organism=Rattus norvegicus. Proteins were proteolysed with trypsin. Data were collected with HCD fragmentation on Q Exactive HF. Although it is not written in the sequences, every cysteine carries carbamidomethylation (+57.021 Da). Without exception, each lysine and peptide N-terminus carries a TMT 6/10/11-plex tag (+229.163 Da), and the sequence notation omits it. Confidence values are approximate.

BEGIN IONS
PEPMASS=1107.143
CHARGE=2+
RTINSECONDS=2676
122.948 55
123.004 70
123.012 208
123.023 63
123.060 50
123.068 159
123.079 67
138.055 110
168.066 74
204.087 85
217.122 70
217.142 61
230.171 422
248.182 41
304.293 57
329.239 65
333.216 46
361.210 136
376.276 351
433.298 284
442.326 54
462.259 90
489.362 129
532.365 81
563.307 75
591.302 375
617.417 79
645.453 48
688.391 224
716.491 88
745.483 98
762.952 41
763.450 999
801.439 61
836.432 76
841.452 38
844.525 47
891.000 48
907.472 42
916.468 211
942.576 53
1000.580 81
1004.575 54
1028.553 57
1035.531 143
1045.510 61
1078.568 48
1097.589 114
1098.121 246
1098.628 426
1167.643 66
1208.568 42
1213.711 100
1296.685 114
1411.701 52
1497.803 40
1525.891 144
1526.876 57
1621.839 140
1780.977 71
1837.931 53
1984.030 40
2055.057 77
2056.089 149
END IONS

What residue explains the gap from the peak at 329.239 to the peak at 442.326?
Subtraction gives 113.087, which matches the residue mass of leucine or isoleucine (L/I) (113.084).

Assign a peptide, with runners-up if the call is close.
  VLMDGVRPSSPEALVGK	0.99

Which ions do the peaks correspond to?
376.276 = y1, 433.298 = y2, 532.365 = y3, 645.453 = y4, 716.491 = y5, 942.576 = y7, 1213.711 = y10, 1525.891 = y13, 763.450 = y13²⁺, 329.239 = b1, 442.326 = b2, 688.391 = b4, 1000.580 = b7, 1497.803 = b12, 841.452 = b14²⁺, 1780.977 = b15, 891.000 = b15²⁺, 1167.643 = b9-NH3, 1098.121 = precursor-H2O²⁺, 1098.628 = precursor-NH3²⁺, 230.171 = whole tag